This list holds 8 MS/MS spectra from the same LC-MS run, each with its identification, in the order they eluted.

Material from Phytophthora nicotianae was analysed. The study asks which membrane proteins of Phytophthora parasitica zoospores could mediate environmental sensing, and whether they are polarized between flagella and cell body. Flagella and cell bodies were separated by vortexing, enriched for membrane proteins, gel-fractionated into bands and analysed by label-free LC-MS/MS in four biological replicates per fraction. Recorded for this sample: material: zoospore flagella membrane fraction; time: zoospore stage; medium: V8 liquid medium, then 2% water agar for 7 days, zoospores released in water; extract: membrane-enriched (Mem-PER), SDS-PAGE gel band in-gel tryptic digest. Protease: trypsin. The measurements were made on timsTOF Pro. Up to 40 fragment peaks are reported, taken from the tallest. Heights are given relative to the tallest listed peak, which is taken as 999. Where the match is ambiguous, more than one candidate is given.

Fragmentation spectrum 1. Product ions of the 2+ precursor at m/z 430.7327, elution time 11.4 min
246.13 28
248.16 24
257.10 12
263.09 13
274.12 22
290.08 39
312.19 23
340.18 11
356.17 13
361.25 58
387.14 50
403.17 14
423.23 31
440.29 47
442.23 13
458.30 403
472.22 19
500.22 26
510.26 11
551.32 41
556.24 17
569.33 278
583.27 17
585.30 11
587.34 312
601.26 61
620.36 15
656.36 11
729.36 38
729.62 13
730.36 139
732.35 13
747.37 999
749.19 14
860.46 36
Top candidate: LC[+57.0215]EPLTK
ID confidence: almost certain, 99%
Other candidates: none
Annotated peaks: y6 = 747.37; y4 = 458.30; y5 = 587.34; y5-H2O = 569.33; y6-NH3 = 730.36; y3 = 361.25; C[+57.0215]EP internal = 387.14; y4-H2O = 440.29; C[+57.0215]E internal = 290.08; y6-H2O = 729.36; parent = 860.46; a2 = 246.13; b4 = 500.22; y2 = 248.16; PLT internal = 312.19; b2 = 274.12; b3 = 403.17

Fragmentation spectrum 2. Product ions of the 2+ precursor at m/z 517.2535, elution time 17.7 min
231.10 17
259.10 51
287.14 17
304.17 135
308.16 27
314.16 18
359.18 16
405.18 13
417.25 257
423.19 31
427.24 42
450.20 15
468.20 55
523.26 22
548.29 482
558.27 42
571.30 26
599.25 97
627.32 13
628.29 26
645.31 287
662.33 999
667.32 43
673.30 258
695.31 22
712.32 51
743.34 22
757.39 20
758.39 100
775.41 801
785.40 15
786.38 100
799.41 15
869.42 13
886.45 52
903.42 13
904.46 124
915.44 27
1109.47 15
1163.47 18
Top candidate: EELNMIER
ID confidence: almost certain, 99%
Other candidates: none
Annotated peaks: y5 = 662.33; y6 = 775.41; y4 = 548.29; y5-NH3 = 645.31; y3 = 417.25; y2 = 304.17; y7 = 904.46; y6-NH3 = 758.39; b5-H2O = 599.25; y7-H2O = 886.45; b2 = 259.10; a2 = 231.10

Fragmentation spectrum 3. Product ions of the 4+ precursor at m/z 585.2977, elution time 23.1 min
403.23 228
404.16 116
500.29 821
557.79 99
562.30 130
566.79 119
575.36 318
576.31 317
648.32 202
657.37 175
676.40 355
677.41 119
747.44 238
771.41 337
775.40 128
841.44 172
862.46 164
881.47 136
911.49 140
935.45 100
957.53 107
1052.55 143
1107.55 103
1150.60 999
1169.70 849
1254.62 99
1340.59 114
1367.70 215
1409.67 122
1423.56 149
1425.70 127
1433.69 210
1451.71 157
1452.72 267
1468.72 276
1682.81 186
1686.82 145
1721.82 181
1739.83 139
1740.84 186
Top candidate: QFHDLNKGDQALTVDGVPVER
ID confidence: highly likely, 90%
Other candidates: none
Annotated peaks: y4 = 500.29; y7 = 771.41; b13 = 1468.72; b13-NH3 isotope = 1452.72; y3 = 403.23; b12 = 1367.70; b15 = 1682.81; b16 isotope = 1740.84; b16-H2O = 1721.82; b13-NH3 = 1451.71; b16 = 1739.83; b14-H2O++ = 775.40

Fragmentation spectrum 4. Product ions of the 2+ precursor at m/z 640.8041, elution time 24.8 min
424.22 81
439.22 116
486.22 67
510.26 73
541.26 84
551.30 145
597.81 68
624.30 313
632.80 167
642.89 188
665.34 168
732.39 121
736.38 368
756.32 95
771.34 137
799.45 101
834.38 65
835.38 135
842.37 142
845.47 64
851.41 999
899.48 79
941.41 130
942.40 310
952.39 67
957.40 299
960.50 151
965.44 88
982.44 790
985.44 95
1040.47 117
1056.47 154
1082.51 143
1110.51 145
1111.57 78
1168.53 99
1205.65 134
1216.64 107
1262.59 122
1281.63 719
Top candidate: [-17.0265]-QLVDGYAPFC[+57.0215]K
ID confidence: highly likely, 90%
Other candidates: none
Annotated peaks: y8 = 957.40; y9 = 1056.47; y7 = 842.37; b4 = 439.22
Probably co-isolated: LSVMDANTFQR (2+, m/z 641.32): y4 = 551.30; y5 = 665.34; y6 = 736.38; y7 = 851.41; y8 = 982.44; y10 = 1168.53

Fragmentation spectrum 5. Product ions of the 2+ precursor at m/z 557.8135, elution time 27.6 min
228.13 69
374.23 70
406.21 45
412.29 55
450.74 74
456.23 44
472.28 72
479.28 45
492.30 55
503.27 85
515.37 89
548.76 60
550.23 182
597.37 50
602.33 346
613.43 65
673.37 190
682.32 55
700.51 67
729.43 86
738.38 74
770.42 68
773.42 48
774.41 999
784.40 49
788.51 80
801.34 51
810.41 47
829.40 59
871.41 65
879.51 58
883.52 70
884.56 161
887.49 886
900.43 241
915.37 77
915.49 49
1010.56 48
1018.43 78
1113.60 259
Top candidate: NLLTAVEQAR
ID confidence: highly likely, 90%
Other candidates: none
Annotated peaks: y7 = 774.41; y8 = 887.49; y5 = 602.33; y6 = 673.37; b2 = 228.13

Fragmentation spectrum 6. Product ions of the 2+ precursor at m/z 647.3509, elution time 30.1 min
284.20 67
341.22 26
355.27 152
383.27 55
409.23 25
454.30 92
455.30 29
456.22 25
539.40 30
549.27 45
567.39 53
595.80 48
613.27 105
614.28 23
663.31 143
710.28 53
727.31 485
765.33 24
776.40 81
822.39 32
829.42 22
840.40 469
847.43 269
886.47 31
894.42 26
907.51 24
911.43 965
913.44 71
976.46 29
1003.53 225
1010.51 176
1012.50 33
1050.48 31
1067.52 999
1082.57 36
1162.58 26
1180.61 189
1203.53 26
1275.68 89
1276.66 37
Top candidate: LLGVAINGM[+15.9949]FDK
ID confidence: almost certain, 99%
Other candidates: none
Annotated peaks: y10 = 1067.52; y8 = 911.43; y6 = 727.31; y7 = 840.40; y8-CH4SO = 847.43; y10-CH4SO = 1003.53; y11 = 1180.61; y9 = 1010.51; y6-CH4SO = 663.31; y5 = 613.27; b5 = 454.30; y7-CH4SO = 776.40; b3 = 284.20; b4 = 383.27; b6 = 567.39; y6-NH3 = 710.28; y5-CH4SO = 549.27; y7-H2O = 822.39; a6 = 539.40; LGVA internal = 341.22; y11-H2O = 1162.58; y8++ = 456.22

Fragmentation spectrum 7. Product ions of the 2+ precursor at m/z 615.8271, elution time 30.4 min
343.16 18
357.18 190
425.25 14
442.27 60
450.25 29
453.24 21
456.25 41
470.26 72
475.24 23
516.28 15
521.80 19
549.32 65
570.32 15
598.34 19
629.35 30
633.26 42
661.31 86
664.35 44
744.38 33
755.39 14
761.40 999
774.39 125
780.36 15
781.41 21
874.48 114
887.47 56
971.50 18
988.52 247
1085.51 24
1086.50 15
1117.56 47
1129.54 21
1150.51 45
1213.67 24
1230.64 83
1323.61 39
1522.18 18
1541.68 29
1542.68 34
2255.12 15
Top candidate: LENLPDVFQR
ID confidence: almost certain, 99%
Other candidates: none
Annotated peaks: y6 = 761.40; y8 = 988.52; b3 = 357.18; y7 = 874.48; b4 = 470.26; y4 = 549.32; a4 = 442.27; y9 = 1117.56; y5 = 664.35; y6-NH3 = 744.38; y3 = 450.25; b7 = 781.41; y8-NH3 = 971.50
Probably co-isolated: NDLLLWNGER (2+, m/z 615.32): b3 = 343.16; b4 = 456.25; y5 = 661.31; y6 = 774.39; y7 = 887.47

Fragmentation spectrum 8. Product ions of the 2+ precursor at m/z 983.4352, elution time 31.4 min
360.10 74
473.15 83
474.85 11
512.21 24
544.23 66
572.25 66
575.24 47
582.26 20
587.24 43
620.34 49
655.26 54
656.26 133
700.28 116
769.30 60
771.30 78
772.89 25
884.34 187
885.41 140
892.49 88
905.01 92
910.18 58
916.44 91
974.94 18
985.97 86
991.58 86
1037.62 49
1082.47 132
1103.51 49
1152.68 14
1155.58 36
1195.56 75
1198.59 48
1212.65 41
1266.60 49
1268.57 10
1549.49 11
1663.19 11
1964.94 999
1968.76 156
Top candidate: [+42.0106]-ADEDVQALVVDNGSGM[+15.9949]C[+57.0215]K
ID confidence: highly likely, 90%
Other candidates: none
Annotated peaks: y8 = 884.34; y10 = 1082.47; b6 = 700.28; b4 = 473.15; b7 = 771.30; y11 = 1195.56; DED internal = 360.10; y7 = 769.30; y6 = 655.26; y12 = 1266.60; parent-NH3++ = 974.94